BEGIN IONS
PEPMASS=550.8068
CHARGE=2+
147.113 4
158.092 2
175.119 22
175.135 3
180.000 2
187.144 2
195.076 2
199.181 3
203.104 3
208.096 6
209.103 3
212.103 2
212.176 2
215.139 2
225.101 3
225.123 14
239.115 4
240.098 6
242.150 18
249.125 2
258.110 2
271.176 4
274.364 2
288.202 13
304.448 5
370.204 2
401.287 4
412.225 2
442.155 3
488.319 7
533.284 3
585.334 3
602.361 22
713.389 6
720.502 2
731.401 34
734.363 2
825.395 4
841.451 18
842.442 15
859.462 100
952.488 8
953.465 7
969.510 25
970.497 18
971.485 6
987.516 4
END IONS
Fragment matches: y1 (175.119), y2 (288.202), y3 (401.287), y4 (488.319), y5 (602.361), y6 (731.401), y7 (859.462), y8 (987.516), b2 (242.150), b3 (370.204), y1-NH3 (158.092), y2-NH3 (271.176), y5-NH3 (585.334), y6-H2O (713.389), y7-H2O (841.451), y7-NH3 (842.442), y8-H2O (969.510), y8-NH3 (970.497), b2-NH3 (225.123), int(QE-H2O) (240.098), int(QE) (258.110)
Possible peptides:
  LQQENSILR (confidence 99%)
Error: +0.4 ppm | Bonds covered: 8 of 8 | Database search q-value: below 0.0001 | Measured neutral mass: 1099.599 Da | Order taken from the database: none

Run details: Species sampled: Homo sapiens. Sample conditions: material: cells; extract: streptavidin pull-down of biotinylated proteins. Cleavage enzyme: trypsin. Tandem mass spectra were obtained on Q Exactive HF. The software merged each recognised isotope cluster into one peak at charge 1.